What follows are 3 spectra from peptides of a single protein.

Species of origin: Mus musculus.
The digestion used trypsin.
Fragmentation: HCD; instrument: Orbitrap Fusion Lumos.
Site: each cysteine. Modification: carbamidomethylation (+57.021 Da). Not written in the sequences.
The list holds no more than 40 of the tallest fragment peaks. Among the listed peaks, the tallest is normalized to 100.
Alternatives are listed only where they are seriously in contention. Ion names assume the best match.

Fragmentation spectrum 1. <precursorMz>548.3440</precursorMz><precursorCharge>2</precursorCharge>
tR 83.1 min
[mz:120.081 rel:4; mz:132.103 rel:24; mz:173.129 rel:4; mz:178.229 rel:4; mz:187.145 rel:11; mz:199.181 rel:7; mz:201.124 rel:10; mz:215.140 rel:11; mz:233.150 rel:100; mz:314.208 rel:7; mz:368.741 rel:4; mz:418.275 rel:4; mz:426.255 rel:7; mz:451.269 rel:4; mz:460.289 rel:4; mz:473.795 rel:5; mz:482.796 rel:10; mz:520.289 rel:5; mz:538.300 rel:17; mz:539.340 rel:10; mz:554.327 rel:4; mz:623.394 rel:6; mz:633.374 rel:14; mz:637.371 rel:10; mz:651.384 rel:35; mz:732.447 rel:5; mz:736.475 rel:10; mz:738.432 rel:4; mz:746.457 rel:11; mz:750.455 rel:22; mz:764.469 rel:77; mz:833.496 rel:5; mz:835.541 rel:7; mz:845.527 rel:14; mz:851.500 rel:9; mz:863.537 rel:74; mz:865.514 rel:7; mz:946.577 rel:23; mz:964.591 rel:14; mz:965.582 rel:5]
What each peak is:
ion	m/z
y1 +L	132.103
y2 +T	233.150
b3 +LLS	314.208
b4 +H	451.269
b5 +S	538.300
b6 +L	651.384
b7 +L	764.469
b8 +V	863.537
b9 +T	964.591
b9(2+)	482.796
y2-H2O	215.140
y8-H2O	851.500
y8-H2O(2+)	426.255
b5-H2O	520.289
b6-H2O	633.374
b7-H2O	746.457
b8-H2O	845.527
b9-H2O	946.577
b9-H2O(2+)	473.795
a2	199.181
a7	736.475
a8	835.541
precursor-H2O(2+)	539.340
int(LS-CO)	173.129
int(LS)	201.124
Candidate peptides:
1. LLSHSLLVTL (99%)

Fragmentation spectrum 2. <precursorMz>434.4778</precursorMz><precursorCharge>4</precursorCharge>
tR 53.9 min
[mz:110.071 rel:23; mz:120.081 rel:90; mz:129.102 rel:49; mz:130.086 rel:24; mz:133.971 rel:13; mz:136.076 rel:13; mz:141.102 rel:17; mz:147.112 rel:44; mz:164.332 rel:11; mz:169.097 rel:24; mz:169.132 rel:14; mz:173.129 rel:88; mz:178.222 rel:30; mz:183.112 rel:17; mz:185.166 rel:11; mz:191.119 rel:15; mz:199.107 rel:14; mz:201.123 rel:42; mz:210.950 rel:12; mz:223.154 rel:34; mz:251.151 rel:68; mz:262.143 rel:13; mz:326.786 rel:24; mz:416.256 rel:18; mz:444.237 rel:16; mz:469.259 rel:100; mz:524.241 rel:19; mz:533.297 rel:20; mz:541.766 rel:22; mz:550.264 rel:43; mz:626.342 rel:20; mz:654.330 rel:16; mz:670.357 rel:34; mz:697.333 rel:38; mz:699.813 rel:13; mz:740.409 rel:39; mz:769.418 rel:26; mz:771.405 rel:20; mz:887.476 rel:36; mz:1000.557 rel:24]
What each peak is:
ion	m/z
y1 +K	147.112
y2 +D	262.143
y5 +ASL	533.297
y6 +H	670.357
y7 +V	769.418
y9(2+) +PA	469.259
b2 +HL	251.151
b5 +PSD	550.264
b6 +F	697.333
y1-H2O	129.102
y1-NH3	130.086
a2	223.154
int(PA-CO)	141.102
int(PA)	169.097
int(SL-CO)	173.129
int(SL-H2O)	183.112
int(TP)	199.107
int(SL)	201.123
immonium H	110.071
immonium F	120.081
Candidate peptides:
1. HLPSDFTPAVHASLDK (99%)

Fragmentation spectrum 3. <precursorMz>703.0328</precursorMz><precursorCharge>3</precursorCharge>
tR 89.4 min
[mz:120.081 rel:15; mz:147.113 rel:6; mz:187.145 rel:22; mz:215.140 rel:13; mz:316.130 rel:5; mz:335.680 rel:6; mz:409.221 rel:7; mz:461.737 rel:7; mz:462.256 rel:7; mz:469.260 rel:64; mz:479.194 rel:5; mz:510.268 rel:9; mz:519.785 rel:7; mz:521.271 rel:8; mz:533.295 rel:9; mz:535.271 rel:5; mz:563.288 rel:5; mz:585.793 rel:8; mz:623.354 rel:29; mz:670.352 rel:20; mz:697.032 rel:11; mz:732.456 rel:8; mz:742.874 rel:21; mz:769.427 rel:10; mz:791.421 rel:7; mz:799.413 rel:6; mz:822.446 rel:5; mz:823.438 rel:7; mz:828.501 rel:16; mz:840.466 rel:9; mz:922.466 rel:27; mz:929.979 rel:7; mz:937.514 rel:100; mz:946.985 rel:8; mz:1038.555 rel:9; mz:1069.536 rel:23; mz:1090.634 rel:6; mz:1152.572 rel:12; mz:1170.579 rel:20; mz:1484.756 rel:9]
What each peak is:
ion	m/z
y1 +K	147.113
y4 +SLD	462.256
y5 +A	533.295
y6 +H	670.352
y6(2+)	335.680
y7 +V	769.427
y8 +A	840.466
y9 +P	937.514
y9(2+)	469.260
y10 +T	1038.555
y10(2+)	519.785
y14	1484.756
y14(2+)	742.874
y15(2+) +L	799.413
y18(2+) +ASH	946.985
b2 +TL	215.140
b5 +ASH	510.268
b6 +L	623.354
b9 +PSD	922.466
b9(2+)	461.737
b10 +F	1069.536
b10(2+)	535.271
b11 +T	1170.579
b11(2+)	585.793
y8-H2O	822.446
y8-NH3	823.438
b11-H2O	1152.572
a2	187.145
precursor-H2O(3+)	697.032
int(LASH)	409.221
immonium F	120.081
Candidate peptides:
1. TLASHLPSDFTPAVHASLDK (99%)

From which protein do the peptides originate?
Hemoglobin subunit alpha (HBA, P01966, Bos taurus).

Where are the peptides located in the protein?
LLSHSLLVTL (101-110), TLASHLPSDFTPAVHASLDK (109-128), HLPSDFTPAVHASLDK (113-128).

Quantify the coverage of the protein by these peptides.
20% of the protein: 28 of 142 residues.